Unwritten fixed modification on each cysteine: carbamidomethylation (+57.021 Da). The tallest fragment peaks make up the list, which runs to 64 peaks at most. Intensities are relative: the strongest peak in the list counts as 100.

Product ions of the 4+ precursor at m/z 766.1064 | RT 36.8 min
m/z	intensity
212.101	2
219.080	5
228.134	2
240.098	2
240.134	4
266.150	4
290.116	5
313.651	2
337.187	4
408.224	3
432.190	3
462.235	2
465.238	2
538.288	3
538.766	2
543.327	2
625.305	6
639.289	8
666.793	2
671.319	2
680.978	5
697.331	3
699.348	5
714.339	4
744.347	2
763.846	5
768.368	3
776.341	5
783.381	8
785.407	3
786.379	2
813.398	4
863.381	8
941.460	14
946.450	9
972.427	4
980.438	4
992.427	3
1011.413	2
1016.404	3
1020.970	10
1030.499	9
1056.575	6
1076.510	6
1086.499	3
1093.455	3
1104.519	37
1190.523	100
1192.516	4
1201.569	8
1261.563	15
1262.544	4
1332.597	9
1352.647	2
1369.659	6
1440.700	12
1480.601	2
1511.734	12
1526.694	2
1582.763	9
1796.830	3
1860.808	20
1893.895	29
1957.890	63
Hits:
1. ASPSHPHVQYPPAAAAM[Oxidation]AAPTESHWYDR, 99%
Bond coverage: 17 of 27
From protein: Endoplasmic reticulum junction formation protein lunapark (SMACR_06836, A0A8S8ZLL5)
Position in protein: 239-266
Organism: Sordaria macrospora
Residues the ladder does not order: A1-H7, P12-A13, W25-R28
Fragment assignments:
212.101	2	none
219.080	5	internal AM[Oxidation]
228.134	2	a3+
240.098	2	none
240.134	4	internal PAA
266.150	4	internal PPA
290.116	5	internal AAM[Oxidation]
313.651	2	none
337.187	4	internal PPAA
408.224	3	internal PPAAA
432.190	3	y6++
462.235	2	b9-H2O++
465.238	2	none
538.288	3	none
538.766	2	none
543.327	2	none
625.305	6	internal PHVQY
639.289	8	y4+
666.793	2	y11++
671.319	2	none
680.978	5	none
697.331	3	none
699.348	5	none
714.339	4	b7+
744.347	2	none
763.846	5	none
768.368	3	none
776.341	5	y5+
783.381	8	b16-NH3++
785.407	3	a8+
786.379	2	none
813.398	4	b8+
863.381	8	y6+
941.460	14	b9+
946.450	9	none
972.427	4	none
980.438	4	none
992.427	3	y7+
1011.413	2	none
1016.404	3	none
1020.970	10	none
1030.499	9	none
1056.575	6	none
1076.510	6	none
1086.499	3	b10-H2O+
1093.455	3	y8+
1104.519	37	b10+
1190.523	100	y9+
1192.516	4	none
1201.569	8	b11+
1261.563	15	y10+
1262.544	4	none
1332.597	9	y11+
1352.647	2	b13-NH3+
1369.659	6	b13+
1440.700	12	b14+
1480.601	2	none
1511.734	12	b15+
1526.694	2	none
1582.763	9	b16+
1796.830	3	y17-CH4SO+
1860.808	20	y17+
1893.895	29	y18-CH4SO+
1957.890	63	y18+

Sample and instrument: The specimen is from Sordaria macrospora. Experimental condition: strain: R19027 (wild type); genotype: wild type; genome: PRJNA391581; material: mycelium; time: 7 days; medium: BMM liquid medium; method: trypsin digestion, pH 8. Protease: trypsin.